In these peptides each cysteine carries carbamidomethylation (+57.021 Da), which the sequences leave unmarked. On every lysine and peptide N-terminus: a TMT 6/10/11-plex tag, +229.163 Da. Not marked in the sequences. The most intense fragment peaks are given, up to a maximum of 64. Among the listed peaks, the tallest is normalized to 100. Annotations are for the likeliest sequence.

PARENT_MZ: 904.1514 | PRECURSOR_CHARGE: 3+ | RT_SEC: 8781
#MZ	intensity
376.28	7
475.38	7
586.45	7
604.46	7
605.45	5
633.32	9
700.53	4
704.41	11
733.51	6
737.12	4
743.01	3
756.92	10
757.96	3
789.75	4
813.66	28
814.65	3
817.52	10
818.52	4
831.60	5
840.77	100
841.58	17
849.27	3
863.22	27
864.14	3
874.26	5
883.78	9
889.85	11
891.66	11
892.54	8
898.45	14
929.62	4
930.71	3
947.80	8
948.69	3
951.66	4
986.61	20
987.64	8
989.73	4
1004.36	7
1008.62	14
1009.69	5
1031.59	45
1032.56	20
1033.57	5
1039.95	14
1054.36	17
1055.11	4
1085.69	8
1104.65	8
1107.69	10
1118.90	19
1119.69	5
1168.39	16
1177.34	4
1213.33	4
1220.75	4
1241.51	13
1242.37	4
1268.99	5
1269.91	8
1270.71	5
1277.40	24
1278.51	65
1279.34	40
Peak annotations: none made
Ranked matches: unidentified

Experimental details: Derived from Mus musculus. The sample: strain: RAW 264.7; material: macrophage cells; extract: streptavidin enrichment of probe-crosslinked proteins. Peptides were generated by digestion with trypsin. The peptide ions were fragmented by CID. MS2 resolution: low (0.5 m/z tolerance).